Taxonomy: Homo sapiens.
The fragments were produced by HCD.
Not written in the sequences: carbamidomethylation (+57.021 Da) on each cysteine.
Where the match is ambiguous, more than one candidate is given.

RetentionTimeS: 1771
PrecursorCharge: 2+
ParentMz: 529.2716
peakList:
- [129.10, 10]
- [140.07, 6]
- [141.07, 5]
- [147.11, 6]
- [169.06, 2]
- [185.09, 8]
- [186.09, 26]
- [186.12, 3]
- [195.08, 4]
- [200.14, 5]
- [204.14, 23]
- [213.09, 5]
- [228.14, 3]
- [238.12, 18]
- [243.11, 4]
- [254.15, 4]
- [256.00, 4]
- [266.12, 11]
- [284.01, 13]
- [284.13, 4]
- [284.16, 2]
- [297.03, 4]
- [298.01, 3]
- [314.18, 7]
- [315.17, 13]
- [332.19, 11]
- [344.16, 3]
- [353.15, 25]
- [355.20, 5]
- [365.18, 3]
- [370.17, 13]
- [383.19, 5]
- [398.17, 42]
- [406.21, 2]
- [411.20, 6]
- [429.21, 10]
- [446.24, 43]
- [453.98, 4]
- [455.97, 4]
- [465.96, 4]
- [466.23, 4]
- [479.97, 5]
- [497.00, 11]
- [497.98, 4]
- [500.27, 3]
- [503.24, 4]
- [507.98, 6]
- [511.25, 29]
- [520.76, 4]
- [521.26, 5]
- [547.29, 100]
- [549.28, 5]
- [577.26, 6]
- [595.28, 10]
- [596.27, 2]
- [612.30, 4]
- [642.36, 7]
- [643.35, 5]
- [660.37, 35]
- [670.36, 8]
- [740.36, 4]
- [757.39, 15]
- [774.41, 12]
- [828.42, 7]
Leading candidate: [Gln->pyro-Glu]-QTANLTNQGK
How sure: 99%
Theoretical neutral mass: 1056.5200 Da
Mass error: +8.2 ppm
Share of listed intensity explained: 72%
Backbone bonds with an ion: 8 of 9
Observed mass: 1056.529 Da
Peak identities:
- 129.10: y1-18
- 147.11: y1
- 185.09: a2
- 186.09: AN internal
- 186.12: y2-18
- 195.08: b2-18
- 200.14: NL-28 internal
- 204.14: y2
- 213.09: b2
- 228.14: NL internal
- 243.11: NQ internal
- 266.12: b3-18
- 284.13: b3
- 314.18: y3-18
- 315.17: y3-17
- 332.19: y3
- 344.16: TNQ internal
- 370.17: a4
- 398.17: b4
- 429.21: y4-17
- 446.24: y4
- 511.25: b5
- 520.76: parent-17^2+
- 547.29: y5
- 595.28: b6-17
- 612.30: b6
- 642.36: y6-18
- 643.35: y6-17
- 660.37: y6
- 757.39: y7-17
- 774.41: y7
- 828.42: y8-17